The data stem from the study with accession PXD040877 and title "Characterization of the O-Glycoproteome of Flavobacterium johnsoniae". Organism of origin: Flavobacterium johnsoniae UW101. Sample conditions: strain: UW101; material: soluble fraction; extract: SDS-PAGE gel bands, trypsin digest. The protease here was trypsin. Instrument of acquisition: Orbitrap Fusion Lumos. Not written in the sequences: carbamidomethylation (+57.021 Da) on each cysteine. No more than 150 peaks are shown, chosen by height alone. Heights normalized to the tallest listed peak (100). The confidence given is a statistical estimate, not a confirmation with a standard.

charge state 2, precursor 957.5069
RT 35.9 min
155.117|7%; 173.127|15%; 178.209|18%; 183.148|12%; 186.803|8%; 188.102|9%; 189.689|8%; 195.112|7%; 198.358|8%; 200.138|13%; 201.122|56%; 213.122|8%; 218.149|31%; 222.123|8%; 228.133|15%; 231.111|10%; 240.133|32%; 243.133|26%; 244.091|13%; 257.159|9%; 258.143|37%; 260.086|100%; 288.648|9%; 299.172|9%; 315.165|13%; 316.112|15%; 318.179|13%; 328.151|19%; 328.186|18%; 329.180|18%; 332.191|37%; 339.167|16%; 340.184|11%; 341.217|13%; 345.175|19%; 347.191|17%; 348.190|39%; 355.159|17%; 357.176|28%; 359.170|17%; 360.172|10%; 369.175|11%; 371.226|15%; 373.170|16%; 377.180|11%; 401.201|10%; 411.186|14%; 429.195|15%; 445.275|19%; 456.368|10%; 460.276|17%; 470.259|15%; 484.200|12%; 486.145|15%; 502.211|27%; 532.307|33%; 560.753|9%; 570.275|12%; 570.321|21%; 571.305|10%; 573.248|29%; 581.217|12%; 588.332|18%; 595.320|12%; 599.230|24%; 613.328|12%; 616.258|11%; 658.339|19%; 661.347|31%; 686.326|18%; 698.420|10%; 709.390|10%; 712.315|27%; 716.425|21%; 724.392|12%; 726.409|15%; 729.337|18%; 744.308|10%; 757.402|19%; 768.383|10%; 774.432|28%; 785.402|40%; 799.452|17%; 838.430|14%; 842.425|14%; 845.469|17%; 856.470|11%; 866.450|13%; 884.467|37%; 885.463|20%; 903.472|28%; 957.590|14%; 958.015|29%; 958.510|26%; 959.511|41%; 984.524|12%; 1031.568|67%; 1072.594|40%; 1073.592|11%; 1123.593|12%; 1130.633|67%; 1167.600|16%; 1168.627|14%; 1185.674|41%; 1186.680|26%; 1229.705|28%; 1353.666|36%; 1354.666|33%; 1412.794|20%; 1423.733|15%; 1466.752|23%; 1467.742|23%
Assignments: 218.149: y2 +AK | 347.191: y3 +E | 460.276: y4 +L | 588.332: y5 +Q | 716.425: y6 +K | 845.469: y7 +E | 959.511: y8 +N | 1072.594: y9 +L | 1185.674: y10 +L | 1412.794: y12 +NL | 260.086: b3 +SGD | 373.170: b4 +L | 502.211: b5 +E | 616.258: b6 +N | 729.337: b7 +L | 842.425: b8 +L | 200.138: y2-H2O | 201.122: y2-NH3 | 329.180: y3-H2O | 570.321: y5-H2O | 571.305: y5-NH3 | 698.420: y6-H2O | 355.159: b4-H2O | 484.200: b5-H2O | 599.230: b6-NH3 | 712.315: b7-NH3 | 345.175: a4 | 339.167: LEN-H2O internal | 341.217: NLL internal | 357.176: LEN internal | 470.259: LENL internal | 1073.592: y9 isotope | 1186.680: y10 isotope
Call: SGDLENLLLNEKQLEAK (99%)
Modifications: none
Elemental formula: C82H140N22O30
Explained intensity: 35%
Backbone bonds with an ion: 13 of 16
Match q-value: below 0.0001
Species: Flavobacterium johnsoniae
Measured neutral mass: 1912.999 Da
Order not shown by the fragments: S1-D3, A16-K17
Looks chimeric with: KEEADLVVKEIESLGQK, charge 2, m/z 958.01; its peaks: 258.143: b2 | 332.191: y3 | 445.275: y4 | 532.307: y5 | 573.248: b5 | 661.347: y6 | 774.432: y7 | 785.402: b7 | 884.467: b8 | 903.472: y8 | 1031.568: y9 | 1130.633: y10 | 1229.705: y11